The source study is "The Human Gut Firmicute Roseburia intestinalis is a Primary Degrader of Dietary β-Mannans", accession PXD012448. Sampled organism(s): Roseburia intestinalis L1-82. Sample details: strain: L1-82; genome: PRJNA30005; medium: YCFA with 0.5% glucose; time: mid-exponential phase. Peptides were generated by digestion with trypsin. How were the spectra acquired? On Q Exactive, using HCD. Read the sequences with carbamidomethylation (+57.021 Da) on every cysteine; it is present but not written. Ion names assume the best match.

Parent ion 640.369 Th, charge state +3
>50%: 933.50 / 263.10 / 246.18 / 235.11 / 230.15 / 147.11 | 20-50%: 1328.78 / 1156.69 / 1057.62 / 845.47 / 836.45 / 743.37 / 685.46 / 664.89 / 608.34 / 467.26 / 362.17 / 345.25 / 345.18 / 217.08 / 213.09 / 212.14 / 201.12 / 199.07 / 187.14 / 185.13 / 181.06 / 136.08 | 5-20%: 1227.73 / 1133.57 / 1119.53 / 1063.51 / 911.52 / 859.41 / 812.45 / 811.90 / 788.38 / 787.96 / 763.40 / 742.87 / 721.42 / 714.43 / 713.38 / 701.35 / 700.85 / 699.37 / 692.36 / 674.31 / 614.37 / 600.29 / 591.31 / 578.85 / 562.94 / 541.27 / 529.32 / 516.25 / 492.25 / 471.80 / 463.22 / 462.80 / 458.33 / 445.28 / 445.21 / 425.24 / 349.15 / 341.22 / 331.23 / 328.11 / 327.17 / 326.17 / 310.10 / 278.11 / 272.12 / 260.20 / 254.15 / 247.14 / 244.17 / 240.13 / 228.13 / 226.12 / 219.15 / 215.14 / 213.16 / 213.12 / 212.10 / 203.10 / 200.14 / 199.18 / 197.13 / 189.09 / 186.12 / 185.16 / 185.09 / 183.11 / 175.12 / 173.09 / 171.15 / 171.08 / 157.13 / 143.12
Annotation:
147.11: y1
246.18: y2
345.25: y3
458.33: y4
685.46: y6
471.80: y8++
1057.62: y9
529.32: y9++
1156.69: y10
578.85: y10++
1227.73: y11
614.37: y11++
1328.78: y12
664.89: y12++
714.43: y13++
787.96: y14++
845.47: y15++
230.15: b2
345.18: b3
173.09: b3++
492.25: b4
591.31: b5
692.36: b6
763.40: b7
462.80: y8-H2O++
212.14: b2-H2O
213.12: b2-NH3
327.17: b3-H2O
341.22: int. NII
362.17: int. DFV
463.22: int. DFVT
Suggested sequence: TKDFVTAVDEKNIIVVK (firm)
Chemical formula: C87H147N21O27
Bonds covered: 13 of 16
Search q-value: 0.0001
Protein match: Carbohydrate diacid regulator (cdaR_1, C7G5A5)
Precursor neutral mass: 1918.085 Da